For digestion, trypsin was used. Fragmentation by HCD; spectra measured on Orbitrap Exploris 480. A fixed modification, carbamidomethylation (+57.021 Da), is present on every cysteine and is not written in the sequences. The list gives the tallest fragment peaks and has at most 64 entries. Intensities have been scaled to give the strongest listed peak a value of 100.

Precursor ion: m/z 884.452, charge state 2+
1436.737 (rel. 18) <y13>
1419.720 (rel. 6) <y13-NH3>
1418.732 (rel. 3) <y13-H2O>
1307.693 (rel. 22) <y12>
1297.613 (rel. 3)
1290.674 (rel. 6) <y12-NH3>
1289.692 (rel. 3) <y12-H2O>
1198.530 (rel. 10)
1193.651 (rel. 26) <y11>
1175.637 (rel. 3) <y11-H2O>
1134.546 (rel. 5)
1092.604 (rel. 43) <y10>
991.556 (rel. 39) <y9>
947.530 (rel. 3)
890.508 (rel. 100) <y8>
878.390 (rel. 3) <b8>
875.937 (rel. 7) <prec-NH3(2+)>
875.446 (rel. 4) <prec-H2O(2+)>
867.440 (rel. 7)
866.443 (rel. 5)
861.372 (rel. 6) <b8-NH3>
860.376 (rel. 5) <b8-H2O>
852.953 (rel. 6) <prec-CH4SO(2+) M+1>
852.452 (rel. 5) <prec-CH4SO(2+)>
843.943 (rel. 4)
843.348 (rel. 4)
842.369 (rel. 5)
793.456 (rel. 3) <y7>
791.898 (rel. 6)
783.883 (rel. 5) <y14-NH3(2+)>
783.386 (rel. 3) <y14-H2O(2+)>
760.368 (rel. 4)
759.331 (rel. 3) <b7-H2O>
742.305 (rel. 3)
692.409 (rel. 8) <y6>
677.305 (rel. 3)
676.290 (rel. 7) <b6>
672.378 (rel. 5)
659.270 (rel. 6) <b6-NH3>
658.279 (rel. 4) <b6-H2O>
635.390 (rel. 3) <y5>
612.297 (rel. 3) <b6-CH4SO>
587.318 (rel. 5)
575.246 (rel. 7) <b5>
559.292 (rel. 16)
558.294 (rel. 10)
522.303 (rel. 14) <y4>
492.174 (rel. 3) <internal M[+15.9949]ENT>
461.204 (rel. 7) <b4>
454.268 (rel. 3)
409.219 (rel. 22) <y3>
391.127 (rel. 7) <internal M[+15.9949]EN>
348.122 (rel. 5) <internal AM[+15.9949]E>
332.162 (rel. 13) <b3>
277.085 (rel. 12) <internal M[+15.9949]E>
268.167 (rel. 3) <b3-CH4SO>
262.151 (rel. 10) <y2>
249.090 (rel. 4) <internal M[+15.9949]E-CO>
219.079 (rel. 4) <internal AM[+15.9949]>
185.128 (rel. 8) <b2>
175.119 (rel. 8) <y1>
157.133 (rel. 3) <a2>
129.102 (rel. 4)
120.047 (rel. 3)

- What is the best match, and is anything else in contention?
  LAM[+15.9949]ENTTTPTGLIFSR (0.99)